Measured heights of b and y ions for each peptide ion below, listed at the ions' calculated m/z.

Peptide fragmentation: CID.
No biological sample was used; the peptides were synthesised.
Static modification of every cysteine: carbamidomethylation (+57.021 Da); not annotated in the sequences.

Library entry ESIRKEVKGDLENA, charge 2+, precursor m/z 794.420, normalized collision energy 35
330.166/52 b3
333.140/221 y3
423.222/133 y8^2
446.225/754 y4
486.267/1254 b4
514.298/280 b9^2
561.251/335 y5
614.362/2371 b5
618.273/1223 y6
628.354/3892 b11^2
629.841/514 y11^2
686.383/664 y12^2
692.875/10000 b12^2
729.899/7686 y13^2
743.405/3752 b6
746.368/3330 y7
749.897/8042 b13^2
842.473/4185 b7
845.436/2661 y8
970.568/6924 b8
974.479/959 y9
1027.589/1096 b9
1102.574/1367 y10
1142.616/5132 b10
1255.700/1153 b11
1258.675/176 y11
1384.743/771 b12

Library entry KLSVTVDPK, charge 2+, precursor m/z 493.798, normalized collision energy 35
147.113/341 y1
242.186/310 b2
244.166/5220 y2
265.171/13 b5^2
280.158/21 y5^2
329.218/55 b3
359.193/73 y3
372.219/57 b7^2
373.208/142 y7^2
420.745/160 b8^2
428.287/309 b4
458.261/326 y4
529.334/158 b5
559.309/359 y5
628.403/387 b6
658.377/204 y6
743.430/10000 b7
745.409/1602 y7
840.483/512 b8
858.493/2075 y8

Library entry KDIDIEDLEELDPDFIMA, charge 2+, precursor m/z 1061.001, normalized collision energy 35
334.180/77 y3
357.213/122 b3
472.240/457 b4
481.248/219 y4
536.264/144 b9^2
585.324/848 b5
596.275/78 y5
657.327/138 b11^2
693.328/5732 y6
714.367/1171 b6
763.367/216 b13^2
808.355/4224 y7
820.880/344 b14^2
829.394/2246 b7
894.415/5952 b15^2
921.439/1479 y8
942.478/4133 b8
950.957/8994 b16^2
1016.477/8174 b17^2
1050.481/1625 y9
1071.520/2170 b9
1179.524/1761 y10
1200.563/2837 b10
1292.608/687 y11
1313.647/10000 b11
1407.635/470 y12
1428.674/9224 b12
1525.727/158 b13
1536.677/548 y13
1640.754/569 b14
1649.761/110 y14
1764.788/10 y15
1787.822/992 b15
1877.872/63 y16
1900.906/508 b16
1992.899/12 y17

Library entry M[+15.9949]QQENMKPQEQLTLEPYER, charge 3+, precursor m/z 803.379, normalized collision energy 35
276.101/737 b2
304.162/30 y2
347.164/14 y5^2
404.160/734 b3
453.694/102 b7^2
454.230/207 y7^2
467.225/265 y3
502.220/76 b8^2
510.772/177 y8^2
533.202/1103 b4
564.278/10000 y4
566.250/1039 b9^2
574.801/117 y9^2
630.771/673 b10^2
639.322/634 y10^2
647.245/693 b5
693.320/7339 y5
694.800/4014 b11^2
703.352/274 y11^2
751.342/5615 b12^2
751.878/5615 y12^2
778.286/3262 b6
806.404/169 y6
815.925/2106 y13^2
858.408/1729 b14^2
881.446/954 y14^2
906.381/2018 b7
907.452/9873 y7
922.930/3347 b15^2
938.467/2351 y15^2
971.456/55 b16^2
1002.988/1758 y16^2
1003.434/2427 b8
1020.536/3196 y8
1052.988/148 b17^2
1067.018/3564 y17^2
1117.509/446 b18^2
1131.492/761 b9
1148.595/869 y9
1260.535/482 b10
1277.637/377 y10
1388.593/144 b11
1501.677/152 b12
1502.749/255 y12
1630.844/17 y13
1844.852/17 b15

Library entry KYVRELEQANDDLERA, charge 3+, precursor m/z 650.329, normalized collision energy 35
196.121/10 b3^2
246.156/272 y2
274.171/39 b4^2
292.166/87 b2
302.158/22 y5^2
375.199/356 y3
391.234/40 b3
395.235/225 b6^2
416.693/70 y7^2
452.212/261 y8^2
459.756/582 b7^2
488.283/1393 y4
516.241/219 y9^2
523.785/945 b8^2
547.335/123 b4
559.304/1560 b9^2
580.763/41 y10^2
603.310/1639 y5
616.325/1172 b10^2
637.305/37 y11^2
673.839/942 b11^2
676.378/240 b5
718.337/1564 y6
731.352/970 b12^2
779.876/564 y13^2
787.894/190 b13^2
789.462/257 b6
829.411/2020 y14^2
832.380/2355 y7
852.415/358 b14^2
903.417/1498 y8
910.942/10000 y15^2
918.504/676 b7
930.466/88 b15^2
1031.475/413 y9
1046.563/227 b8
1117.600/173 b9
1160.518/96 y10
1231.643/3 b10
1273.602/45 y11
1346.670/5 b11
1402.645/7 y12